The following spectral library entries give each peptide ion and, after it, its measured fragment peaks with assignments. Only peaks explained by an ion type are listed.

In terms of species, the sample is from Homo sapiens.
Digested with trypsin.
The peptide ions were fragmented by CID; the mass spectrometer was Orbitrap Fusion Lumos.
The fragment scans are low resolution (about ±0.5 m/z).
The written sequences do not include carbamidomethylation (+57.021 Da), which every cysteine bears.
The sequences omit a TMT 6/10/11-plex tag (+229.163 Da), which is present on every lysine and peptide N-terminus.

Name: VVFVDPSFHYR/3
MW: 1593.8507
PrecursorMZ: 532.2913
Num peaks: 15
338.17 4 y2
394.89 7 y6-H2O++
403.82 100 y6++
428.41 4 b2
461.35 7 y7++
475.32 6 y3
575.46 13 b3
622.42 7 y4
674.51 8 b4
709.44 6 y5
789.58 56 b5
790.50 5 b5 13C
806.47 11 y6
807.46 1 y6 13C
921.51 3 y7
Assignment confidence: 99%